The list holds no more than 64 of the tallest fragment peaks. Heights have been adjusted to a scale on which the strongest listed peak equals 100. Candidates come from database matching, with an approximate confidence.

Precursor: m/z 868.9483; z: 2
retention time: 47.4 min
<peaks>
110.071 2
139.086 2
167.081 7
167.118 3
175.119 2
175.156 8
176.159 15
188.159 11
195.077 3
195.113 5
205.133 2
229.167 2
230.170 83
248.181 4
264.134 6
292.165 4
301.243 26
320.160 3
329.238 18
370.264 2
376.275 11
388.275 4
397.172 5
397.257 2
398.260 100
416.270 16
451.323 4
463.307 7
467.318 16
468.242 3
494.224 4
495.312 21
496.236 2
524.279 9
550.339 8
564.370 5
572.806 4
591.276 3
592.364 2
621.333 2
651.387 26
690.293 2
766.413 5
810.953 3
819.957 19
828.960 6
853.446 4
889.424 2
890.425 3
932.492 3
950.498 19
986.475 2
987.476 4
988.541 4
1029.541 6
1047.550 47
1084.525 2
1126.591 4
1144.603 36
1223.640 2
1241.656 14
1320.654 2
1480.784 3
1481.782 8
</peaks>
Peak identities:
m/z 376.275: y1
m/z 463.307: y2
m/z 550.339: y3
m/z 651.387: y4
m/z 766.413: y5
m/z 853.446: y6
m/z 950.498: y7
m/z 1047.550: y8
m/z 524.279: y8^2
m/z 1144.603: y9
m/z 572.806: y9^2
m/z 1241.656: y10
m/z 621.333: y10^2
m/z 329.238: b1
m/z 496.236: b2
m/z 932.492: y7-H2O
m/z 1029.541: y8-H2O
m/z 1126.591: y9-H2O
m/z 1223.640: y10-H2O
m/z 398.260: b2-H3PO4
m/z 495.312: b3-H3PO4
m/z 592.364: b4-H3PO4
m/z 301.243: a1
m/z 468.242: a2
m/z 819.957: precursor-H3PO4^2
m/z 167.118: int(PP-CO)
m/z 195.113: int(PP)
m/z 292.165: int(PPP)
m/z 397.172: int(PPSD)
m/z 494.224: int(PPPSD)
m/z 591.276: int(PPPPSD)
m/z 230.170: cleaved tag
Assignment: [TMT6plex]-VS[Phospho]PPPPSDTSSK[TMT6plex], 0.99
Modified residues: a TMT 6/10/11-plex tag on the N-terminus, phosphorylation on S2 and a TMT 6/10/11-plex tag on K12; Cleavages seen: 11 of 11; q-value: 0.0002; Measured neutral mass: 1735.882 Da; Order not shown by the fragments: none

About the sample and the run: Sample source (organism): Homo sapiens. The sample: strain: KKU-213; material: biliary tract cancer cells; extract: IMAC phosphopeptide enrichment. Cleavage enzyme: trypsin. Acquired on Q Exactive.